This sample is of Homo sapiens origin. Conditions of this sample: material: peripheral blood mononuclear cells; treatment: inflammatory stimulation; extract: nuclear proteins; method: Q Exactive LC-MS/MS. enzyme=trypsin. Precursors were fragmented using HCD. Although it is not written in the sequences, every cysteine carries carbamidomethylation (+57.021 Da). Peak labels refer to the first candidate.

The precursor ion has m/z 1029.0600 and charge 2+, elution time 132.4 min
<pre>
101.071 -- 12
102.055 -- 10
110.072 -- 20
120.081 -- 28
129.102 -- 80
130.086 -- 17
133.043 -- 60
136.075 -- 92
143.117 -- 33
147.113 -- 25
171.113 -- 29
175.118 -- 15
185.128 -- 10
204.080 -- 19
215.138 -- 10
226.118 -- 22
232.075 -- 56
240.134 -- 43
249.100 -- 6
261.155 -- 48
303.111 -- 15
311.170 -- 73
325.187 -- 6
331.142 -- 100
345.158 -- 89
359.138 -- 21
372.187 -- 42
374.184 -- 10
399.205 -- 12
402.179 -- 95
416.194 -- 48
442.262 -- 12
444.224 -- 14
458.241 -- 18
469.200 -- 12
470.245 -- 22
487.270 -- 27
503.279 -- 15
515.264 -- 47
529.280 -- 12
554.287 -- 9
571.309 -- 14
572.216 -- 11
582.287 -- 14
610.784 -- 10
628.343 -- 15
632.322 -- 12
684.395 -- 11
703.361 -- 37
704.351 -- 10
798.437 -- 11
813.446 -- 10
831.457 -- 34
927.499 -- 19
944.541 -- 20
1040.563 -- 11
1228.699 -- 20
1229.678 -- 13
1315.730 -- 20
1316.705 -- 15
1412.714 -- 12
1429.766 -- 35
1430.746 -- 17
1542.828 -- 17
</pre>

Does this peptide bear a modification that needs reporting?
Nope.

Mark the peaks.
147.11: y1 +K
261.16: y2 +N
503.28: y4 +IE
632.32: y5 +E
703.36: y6 +A
831.46: y7 +K
944.54: y8 +I
1228.70: y12
1315.73: y13 +S
1429.77: y14 +N
1542.83: y15 +L
171.11: b2 +AV
331.14: b3 +C
402.18: b4 +A
515.26: b5 +L
628.34: b6 +L
129.10: y1-H2O
130.09: y1-NH3
372.19: y3-H2O
813.45: y7-H2O
927.50: y8-NH3
143.12: a2
374.18: a4
487.27: a5
185.13: int AL
204.08: int CA-CO
232.08: int CA
345.16: int CAL
442.26: int IKAE
444.22: int VCAL
458.24: int CALL
102.06: E immonium
133.04: C(cam) immonium

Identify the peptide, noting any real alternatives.
AVCALLNSGGGIIKAEIENK - near certain, 99%

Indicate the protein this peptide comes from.
Schlafen family member 5 (SLFN5, Q08AF3), residues 46 to 65.

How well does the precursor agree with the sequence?
Error +3.3 ppm vs. calculated m/z 1029.0566.

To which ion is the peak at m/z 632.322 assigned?
The m/z 632.322 peak is y5, meaning the last 5 residues (EIENK), charge 1+.

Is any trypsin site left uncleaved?
The sequence shows 1: after K14.